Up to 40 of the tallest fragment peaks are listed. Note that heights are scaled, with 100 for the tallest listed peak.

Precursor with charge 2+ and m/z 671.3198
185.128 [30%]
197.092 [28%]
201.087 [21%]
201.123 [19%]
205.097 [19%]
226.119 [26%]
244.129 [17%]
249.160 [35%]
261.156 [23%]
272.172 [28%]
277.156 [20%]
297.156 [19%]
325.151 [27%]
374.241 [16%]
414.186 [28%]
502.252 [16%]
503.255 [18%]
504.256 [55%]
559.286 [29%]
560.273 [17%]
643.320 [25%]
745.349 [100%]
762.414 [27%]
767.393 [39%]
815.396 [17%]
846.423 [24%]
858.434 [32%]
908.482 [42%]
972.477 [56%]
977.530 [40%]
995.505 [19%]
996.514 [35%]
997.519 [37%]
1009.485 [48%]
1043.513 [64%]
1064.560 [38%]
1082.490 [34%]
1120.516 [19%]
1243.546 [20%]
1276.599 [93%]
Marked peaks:
- 261.16: y2
- 374.24: y3
- 846.42: y7
- 1009.49: y8
- 205.10: b2
- 244.13: y2-NH3
- 1120.52: y9-NH3
- 560.27: y9-H2O^2
Proposed peptides:
  GFQYDEDLLNK (fairly high)
Calculated mass: 1340.6248 Da | Intensity explained: 14% | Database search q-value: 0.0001 | Taxon: Saccharomyces cerevisiae | Neutral mass: 1340.625 Da

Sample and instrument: The specimen is from Saccharomyces cerevisiae. Sample conditions: material: affinity pull-down eluate. Digestion enzyme: trypsin. Spectra from Orbitrap Fusion Lumos. Where isotope peaks gave a fragment's charge, it was converted to its singly charged m/z.